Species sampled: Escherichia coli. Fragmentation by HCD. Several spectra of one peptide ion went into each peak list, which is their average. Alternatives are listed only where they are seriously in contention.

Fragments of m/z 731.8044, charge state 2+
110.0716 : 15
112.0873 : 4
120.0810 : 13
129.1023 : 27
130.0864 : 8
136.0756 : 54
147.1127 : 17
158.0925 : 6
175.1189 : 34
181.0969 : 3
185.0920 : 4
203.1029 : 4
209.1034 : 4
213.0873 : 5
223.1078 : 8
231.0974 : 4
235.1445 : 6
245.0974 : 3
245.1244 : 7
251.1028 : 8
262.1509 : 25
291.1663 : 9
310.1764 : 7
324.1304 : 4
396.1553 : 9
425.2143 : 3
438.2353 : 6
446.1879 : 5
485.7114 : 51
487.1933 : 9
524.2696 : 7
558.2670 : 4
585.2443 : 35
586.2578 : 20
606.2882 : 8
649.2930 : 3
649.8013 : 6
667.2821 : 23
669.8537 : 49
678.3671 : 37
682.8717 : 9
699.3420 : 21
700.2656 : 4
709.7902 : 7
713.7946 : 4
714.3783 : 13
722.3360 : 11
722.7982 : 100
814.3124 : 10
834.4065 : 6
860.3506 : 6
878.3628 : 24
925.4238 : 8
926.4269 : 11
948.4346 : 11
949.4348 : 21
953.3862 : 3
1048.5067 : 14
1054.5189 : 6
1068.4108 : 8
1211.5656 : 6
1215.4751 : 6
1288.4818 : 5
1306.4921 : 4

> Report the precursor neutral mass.
Using (m/z − 1.00728) × 2, the mass is 1461.594 Da.

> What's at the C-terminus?
Arginine (R).

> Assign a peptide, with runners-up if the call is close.
1) ETFDRNDC[Carbamidomethyl]YSR | confident

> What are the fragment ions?
* 112.09 = imm(R-NH3)
* 120.08 = imm(F)
* 136.08 = imm(Y)
* 158.09 = y1-NH3+
* 175.12 = y1+
* 203.10 = a2+
* 213.09 = b2-H2O+
* 223.11 = YS-CO internal
* 231.10 = b2+
* 245.12 = y2-NH3+
* 251.10 = YS internal
* 262.15 = y2+
* 425.21 = y3+
* 485.71 = y7++
* 585.24 = y4+
* 586.26 = y4+ isotope
* 649.29 = b5+
* 667.28 = y10++
* 700.27 = y5+
* 722.80 = prec-H2O++
* 814.31 = y6+
* 860.35 = b7-H2O+
* 878.36 = b7+
* 953.39 = y7-NH3+
* 1068.41 = y8-NH3+
* 1215.48 = y9-NH3+
* 1288.48 = b10+

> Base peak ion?
The ion prec-H2O++ accounts for m/z 722.7982: the whole peptide after loss of water.